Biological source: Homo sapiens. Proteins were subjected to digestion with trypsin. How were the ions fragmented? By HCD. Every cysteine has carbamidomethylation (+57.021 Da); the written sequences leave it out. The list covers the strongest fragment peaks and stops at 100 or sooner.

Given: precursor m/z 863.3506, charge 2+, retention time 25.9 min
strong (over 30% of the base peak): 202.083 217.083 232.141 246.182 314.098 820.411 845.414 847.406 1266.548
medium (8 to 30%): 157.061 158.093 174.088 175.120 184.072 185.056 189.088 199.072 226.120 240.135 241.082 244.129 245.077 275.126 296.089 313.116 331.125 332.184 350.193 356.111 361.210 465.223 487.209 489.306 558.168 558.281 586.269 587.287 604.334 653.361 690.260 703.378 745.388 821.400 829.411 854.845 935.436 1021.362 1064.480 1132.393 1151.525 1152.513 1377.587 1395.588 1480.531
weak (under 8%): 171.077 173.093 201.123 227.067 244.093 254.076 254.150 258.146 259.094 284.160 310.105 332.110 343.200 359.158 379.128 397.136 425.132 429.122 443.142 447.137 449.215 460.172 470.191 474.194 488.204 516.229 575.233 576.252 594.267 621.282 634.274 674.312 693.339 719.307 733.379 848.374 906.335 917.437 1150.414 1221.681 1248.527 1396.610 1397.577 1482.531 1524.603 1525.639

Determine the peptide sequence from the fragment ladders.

Converting the precursor at m/z 863.3506 (2+) to neutral mass gives 1724.687 Da.

Here is the y series, read from the C-terminus and starting from water plus a proton (19.018):
y2 246.182: +227.164 = a gap, perhaps K + V
y3 361.210: +115.028 = D
y4 489.306: +128.096 = K
y5 604.334: +115.028 = D
y6 733.379: +129.045 = E
y7 820.411: +87.032 = S
y8 935.436: +115.025 = D
y9 1064.480: +129.044 = E
y10 1151.525: +87.045 = S
y11 1266.548: +115.023 = D
y12 1395.588: +129.040 = E
Whole peptide (MH+) minus the last y ion: 330.11 = an unresolved gap

Reading from the N-terminal end, the b series starts at a proton (1.007):
b2 202.083: +201.076 = a gap, perhaps N + S
b3 331.125: +129.042 = tentatively E
b4 460.172: +129.047 = E
b? 1480.531: +1020.359 = an unresolved gap
Step from the final b ion to the whole peptide (MH+ - H2O): 227.15 = a gap, perhaps A + R, or K + V

From these steps alone: [gap 201.076][gap 129.042]EDSEDSEDKD[gap 227.164].

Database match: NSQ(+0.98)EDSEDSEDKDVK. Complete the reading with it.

The gap of 201.076 is NS, calculated 201.075.
The gap of 129.042 is Q(+0.98), calculated 129.043.
The gap of 227.164 is VK, calculated 227.163.
Calculated mass 1724.686 Da; observed 1724.687 Da.

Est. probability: 0.98
Fragment annotation: 174.088 -> a2+, 184.072 -> b2-H2O+, 185.056 -> b2-NH3+, 189.088 -> internal-SQ(+0.98)-CO, 199.072 -> internal-SQ(+0.98)-H2O, 202.083 -> b2+, 217.083 -> internal-SQ(+0.98), 227.067 -> internal-ED-H2O, 241.082 -> internal-Q(+0.98)E-H2O, 244.129 -> internal-DK, 245.077 -> internal-ED, 246.182 -> y2+, 259.094 -> internal-Q(+0.98)E, 313.116 -> b3-H2O+, 314.098 -> b3-NH3+, 331.125 -> b3+, 332.110 -> internal-EDS, 343.200 -> y3-H2O+, 359.158 -> internal-DKD, 361.210 -> y3+, 443.142 -> b4-NH3+, 447.137 -> internal-DSED, 460.172 -> b4+, 488.204 -> internal-EDKD, 489.306 -> y4+, 558.168 -> b5-NH3+, 576.252 -> y10++, 604.334 -> y5+, 733.379 -> y6+, 820.411 -> y7+, 854.845 -> p-NH3++, 917.437 -> y8-H2O+, 935.436 -> y8+, 1064.480 -> y9+, 1151.525 -> y10+, 1248.527 -> y11-H2O+, 1266.548 -> y11+, 1377.587 -> y12-H2O+, 1395.588 -> y12+, 1480.531 -> b13+, 1524.603 -> y13+